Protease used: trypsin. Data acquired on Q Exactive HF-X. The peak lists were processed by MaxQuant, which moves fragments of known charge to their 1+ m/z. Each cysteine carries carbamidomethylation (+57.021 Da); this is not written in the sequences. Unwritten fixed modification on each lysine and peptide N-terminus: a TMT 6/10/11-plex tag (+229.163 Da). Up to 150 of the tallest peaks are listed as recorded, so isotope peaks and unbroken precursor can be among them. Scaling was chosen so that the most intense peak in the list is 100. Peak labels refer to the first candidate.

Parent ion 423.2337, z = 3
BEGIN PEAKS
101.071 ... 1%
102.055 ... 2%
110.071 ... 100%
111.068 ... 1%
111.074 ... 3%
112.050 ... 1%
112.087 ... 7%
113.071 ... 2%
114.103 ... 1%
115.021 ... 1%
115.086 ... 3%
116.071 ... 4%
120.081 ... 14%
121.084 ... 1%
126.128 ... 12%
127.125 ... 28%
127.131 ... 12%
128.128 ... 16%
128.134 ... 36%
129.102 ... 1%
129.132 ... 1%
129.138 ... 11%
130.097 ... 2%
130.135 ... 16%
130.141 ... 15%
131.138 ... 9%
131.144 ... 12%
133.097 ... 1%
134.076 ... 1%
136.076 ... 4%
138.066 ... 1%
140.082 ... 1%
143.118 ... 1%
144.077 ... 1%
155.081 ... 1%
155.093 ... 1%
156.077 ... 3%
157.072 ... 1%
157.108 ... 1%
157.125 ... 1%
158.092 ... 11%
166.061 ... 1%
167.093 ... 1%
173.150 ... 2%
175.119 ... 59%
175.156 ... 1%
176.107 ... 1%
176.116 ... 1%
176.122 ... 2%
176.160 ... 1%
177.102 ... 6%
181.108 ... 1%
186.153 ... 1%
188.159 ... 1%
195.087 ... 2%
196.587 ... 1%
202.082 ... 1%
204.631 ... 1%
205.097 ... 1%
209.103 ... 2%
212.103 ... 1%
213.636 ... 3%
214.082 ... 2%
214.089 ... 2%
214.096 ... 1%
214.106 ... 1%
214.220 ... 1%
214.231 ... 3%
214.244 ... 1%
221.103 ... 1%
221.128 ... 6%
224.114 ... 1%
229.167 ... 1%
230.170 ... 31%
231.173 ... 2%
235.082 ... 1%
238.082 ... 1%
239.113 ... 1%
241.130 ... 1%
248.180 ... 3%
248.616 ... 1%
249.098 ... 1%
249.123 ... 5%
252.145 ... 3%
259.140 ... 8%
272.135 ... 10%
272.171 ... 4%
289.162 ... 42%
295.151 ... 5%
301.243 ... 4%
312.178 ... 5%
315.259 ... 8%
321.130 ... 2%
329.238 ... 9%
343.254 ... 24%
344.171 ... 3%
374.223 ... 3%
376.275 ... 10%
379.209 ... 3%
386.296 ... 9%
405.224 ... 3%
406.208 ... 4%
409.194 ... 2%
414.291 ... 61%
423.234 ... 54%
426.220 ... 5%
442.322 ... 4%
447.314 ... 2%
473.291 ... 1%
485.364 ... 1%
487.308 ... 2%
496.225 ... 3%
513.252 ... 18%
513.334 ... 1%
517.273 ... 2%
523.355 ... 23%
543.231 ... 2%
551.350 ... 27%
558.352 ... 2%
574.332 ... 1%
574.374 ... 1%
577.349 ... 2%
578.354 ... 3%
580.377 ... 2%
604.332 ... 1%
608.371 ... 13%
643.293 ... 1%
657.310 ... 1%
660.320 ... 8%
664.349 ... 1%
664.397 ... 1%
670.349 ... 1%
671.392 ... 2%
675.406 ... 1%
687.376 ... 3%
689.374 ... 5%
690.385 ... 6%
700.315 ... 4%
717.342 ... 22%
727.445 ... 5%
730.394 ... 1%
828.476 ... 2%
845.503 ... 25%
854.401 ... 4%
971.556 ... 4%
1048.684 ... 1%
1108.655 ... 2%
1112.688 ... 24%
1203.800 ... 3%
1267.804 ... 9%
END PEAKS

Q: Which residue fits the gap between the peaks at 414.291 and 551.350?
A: Subtraction gives 137.059, which matches the residue mass of histidine (H) (137.059).

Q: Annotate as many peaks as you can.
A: 175.119 = y1, 312.178 = y2, 426.220 = y3, 513.252 = y4, 660.320 = y5, 717.342 = y6, 854.401 = y7, 343.254 = b1, 414.291 = b2, 551.350 = b3, 608.371 = b4, 157.108 = y1-H2O, 158.092 = y1-NH3, 295.151 = y2-NH3, 409.194 = y3-NH3, 496.225 = y4-NH3, 248.616 = y4-NH3++, 643.293 = y5-NH3, 700.315 = y6-NH3, 315.259 = a1, 386.296 = a2, 523.355 = a3, 580.377 = a4, 423.234 = p+++, 167.093 = internal HG-CO, 177.102 = internal GF-CO, 181.108 = internal AH-CO, 195.087 = internal HG, 202.082 = internal SN, 205.097 = internal GF, 209.103 = internal AH, 110.071 = imm. H, 112.087 = imm. R-NH3, 120.081 = imm. F, 230.170 = intact tag, 126.128 = reporter, 127.125 = reporter, 127.131 = reporter, 128.128 = reporter, 128.134 = reporter, 129.132 = reporter, 129.138 = reporter, 130.135 = reporter, 130.141 = reporter, 131.138 = reporter, 131.144 = reporter, 111.074 = imm. H M+1, 121.084 = imm. F M+1, 231.173 = intact tag M+1

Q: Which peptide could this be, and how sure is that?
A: LAHGFSNHR (very high)

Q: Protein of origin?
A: E3 ubiquitin-protein ligase HUWE1 (HUWE1, Q7Z6Z7), residues 263 to 271.

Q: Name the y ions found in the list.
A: y1, y2, y3, y4, y5, y6 and y7.